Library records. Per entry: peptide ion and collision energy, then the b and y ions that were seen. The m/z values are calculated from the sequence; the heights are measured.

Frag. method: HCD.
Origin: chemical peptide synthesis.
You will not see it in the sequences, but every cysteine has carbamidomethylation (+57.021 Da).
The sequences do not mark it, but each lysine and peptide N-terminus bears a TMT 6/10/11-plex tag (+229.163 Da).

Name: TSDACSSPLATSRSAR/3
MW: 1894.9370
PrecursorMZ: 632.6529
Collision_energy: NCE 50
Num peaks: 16
175.119 250 y(1)
246.156 40 y(2)
331.218 100 b(1)
333.188 70 y(3)
418.250 80 b(2)
479.775 30 y(9)^2
533.277 999 b(3)
576.321 50 y(5)
604.314 300 b(4)
677.369 10 y(6)
682.341 10 y(13)^2
748.406 10 y(7)
764.345 110 b(5)
851.377 40 b(6)
938.409 30 b(7)
958.543 20 y(9)

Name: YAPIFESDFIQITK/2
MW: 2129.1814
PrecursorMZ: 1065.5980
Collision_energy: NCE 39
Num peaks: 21
376.276 999 y(1)
393.234 939 b(1)
464.271 829 b(2)
477.323 460 y(2)
561.323 60 b(3)
590.407 270 y(3)
674.407 220 b(4)
718.466 290 y(4)
821.476 180 b(5)
831.550 130 y(5)
950.518 130 b(6)
978.619 140 y(6)
1037.551 60 b(7)
1093.646 60 y(7)
1152.578 270 b(8)
1180.677 100 y(8)
1299.646 120 b(9)
1309.720 50 y(9)
1412.730 60 b(10)
1456.788 60 y(10)
1666.925 60 y(12)

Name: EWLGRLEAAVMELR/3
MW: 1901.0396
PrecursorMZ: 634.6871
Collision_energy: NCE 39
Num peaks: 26
175.119 450 y(1)
288.203 999 y(2)
359.213 150 b(1)
417.246 30 y(3)
436.253 200 b(5)^2
492.795 20 b(6)^2
545.292 130 b(2)
548.286 90 y(4)
557.316 150 b(7)^2
592.835 70 b(8)^2
622.843 30 y(11)^2
628.353 300 b(9)^2
647.354 80 y(5)
658.376 130 b(3)
677.888 360 b(10)^2
679.385 50 y(12)^2
715.398 50 b(4)
718.392 120 y(6)
743.408 240 b(11)^2
772.424 120 y(13)^2
789.429 160 y(7)
807.929 480 b(12)^2
864.471 50 b(13)^2
918.471 90 y(8)
1031.555 60 y(9)
1354.768 10 b(10)

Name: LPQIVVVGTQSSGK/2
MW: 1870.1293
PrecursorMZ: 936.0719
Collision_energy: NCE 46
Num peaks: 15
343.254 999 b(1)
376.276 230 y(1)
433.297 250 y(2)
440.307 100 b(2)
520.329 190 y(3)
568.366 390 b(3)
607.361 190 y(4)
681.450 180 b(4)
735.420 50 y(5)
780.518 110 b(5)
836.468 50 y(6)
879.586 30 b(6)
893.489 110 y(7)
992.557 50 y(8)
1091.626 30 y(9)

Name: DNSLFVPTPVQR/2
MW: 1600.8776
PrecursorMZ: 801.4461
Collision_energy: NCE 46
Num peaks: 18
175.119 619 y(1)
303.178 110 y(2)
345.197 629 b(1)
459.240 360 b(2)
499.299 240 y(4)
546.272 879 b(3)
600.346 20 y(5)
629.351 60 y(11)^2
659.356 999 b(4)
697.399 220 y(6)
796.468 70 y(7)
806.425 749 b(5)
905.493 210 b(6)
943.536 70 y(8)
1056.620 30 y(9)
1103.593 20 b(8)
1143.652 40 y(10)
1257.695 90 y(11)

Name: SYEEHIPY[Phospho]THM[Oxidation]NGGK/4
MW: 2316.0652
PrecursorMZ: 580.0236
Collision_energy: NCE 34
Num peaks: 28
317.202 20 b(1)
376.202 20 y(5)^2
376.276 50 y(1)
433.297 50 y(2)
438.208 999 b(5)^2
443.867 40 y(9)^3
444.732 30 y(6)^2
480.266 40 b(2)
481.562 10 y(10)^3
490.319 120 y(3)
494.750 150 b(6)^2
495.255 100 y(7)^2
522.899 40 b(10)^3
543.277 10 b(7)^2
571.911 20 b(11)^3
604.362 170 y(4)
609.308 110 b(3)
616.770 20 y(8)^2
664.792 30 b(8)^2
665.297 719 y(9)^2
721.839 70 y(10)^2
738.351 450 b(4)
751.397 30 y(5)
783.845 20 b(10)^2
875.410 130 b(5)
888.456 10 y(6)
988.494 30 b(6)
989.504 30 y(7)

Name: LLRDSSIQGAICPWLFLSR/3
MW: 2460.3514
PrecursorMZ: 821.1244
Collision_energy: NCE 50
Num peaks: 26
175.119 999 y(1)
262.151 300 y(2)
306.723 130 b(3)^2
343.254 849 b(1)
364.237 300 b(4)^2
375.235 90 y(3)
407.753 60 b(5)^2
451.269 270 b(6)^2
456.338 490 b(2)
507.811 210 b(7)^2
522.303 390 y(4)
571.840 589 b(8)^2
600.351 949 b(9)^2
612.439 80 b(3)
635.388 400 y(5)
635.869 599 b(10)^2
692.411 110 b(11)^2
727.466 140 b(4)
821.467 260 y(6)
901.530 200 b(6)
918.520 460 y(7)
1014.615 240 b(7)
1078.550 150 y(8)
1142.673 110 b(8)
1199.695 160 b(9)
1270.732 160 b(10)

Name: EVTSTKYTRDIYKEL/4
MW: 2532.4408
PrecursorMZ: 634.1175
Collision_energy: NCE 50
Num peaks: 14
132.102 90 y(1)
359.213 999 b(1)
458.281 460 b(2)
547.307 50 b(10)^3
552.837 230 b(6)^2
559.329 200 b(3)
618.402 170 y(3)
634.369 70 b(7)^2
646.361 120 b(4)
684.892 50 b(8)^2
747.409 70 b(5)
781.466 150 y(4)
894.550 60 y(5)
1009.577 50 y(6)